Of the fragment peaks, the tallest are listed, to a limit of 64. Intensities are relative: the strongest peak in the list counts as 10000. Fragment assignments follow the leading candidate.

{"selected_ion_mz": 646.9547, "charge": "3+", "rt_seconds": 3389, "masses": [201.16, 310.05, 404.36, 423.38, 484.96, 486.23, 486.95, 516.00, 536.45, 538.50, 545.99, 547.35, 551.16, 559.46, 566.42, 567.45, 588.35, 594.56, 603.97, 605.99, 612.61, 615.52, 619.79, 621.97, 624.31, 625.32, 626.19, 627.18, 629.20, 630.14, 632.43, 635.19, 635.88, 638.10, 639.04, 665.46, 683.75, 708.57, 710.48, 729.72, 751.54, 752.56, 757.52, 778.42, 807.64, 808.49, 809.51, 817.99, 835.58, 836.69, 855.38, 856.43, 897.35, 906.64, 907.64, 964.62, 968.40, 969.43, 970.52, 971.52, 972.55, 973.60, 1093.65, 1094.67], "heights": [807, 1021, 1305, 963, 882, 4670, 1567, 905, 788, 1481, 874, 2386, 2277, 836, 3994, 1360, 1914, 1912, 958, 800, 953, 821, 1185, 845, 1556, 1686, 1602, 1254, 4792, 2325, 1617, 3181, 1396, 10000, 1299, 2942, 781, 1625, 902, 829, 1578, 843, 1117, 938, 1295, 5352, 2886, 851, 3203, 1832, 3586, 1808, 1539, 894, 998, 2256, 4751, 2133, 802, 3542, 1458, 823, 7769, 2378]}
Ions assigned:
404.36,y3 +QEK
551.16,y4 +M(ox)
751.54,y6 +VT
808.49,y7 +G
971.52,y8 +Y
486.23,y8++
624.31,y10++ +YI
855.38,b8
968.40,b9 +I
484.96,b9++
566.42,b10++ +Y
635.19,b12-H2O++ or y5-NH3
752.56,y6 isotope
809.51,y7 isotope
856.43,b8 isotope
969.43,b9 isotope
972.55,y8 isotope
Top hit: GTM(ox)EAADYIYGVTM(ox)QEK, very high, 99%
Monoisotopic mass: 1937.8387 Da | Share of listed intensity explained: 36% | Bonds covered: 7 of 16 | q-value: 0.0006

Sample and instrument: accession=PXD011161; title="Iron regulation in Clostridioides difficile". organism=Clostridioides difficile 050-P50-2011. Experimental condition: material: cells (cytoplasmic proteome); genotype: wild type; treatment: low iron; dose: 0.2 µM iron; time: exponential growth phase; medium: Clostridium difficile minimal medium (CDMM). Peptides were produced with trypsin as the protease. Fragmentation was carried out by CID, with LTQ Orbitrap Elite as the instrument. Low-resolution MS/MS; allow 0.5 m/z on fragment masses.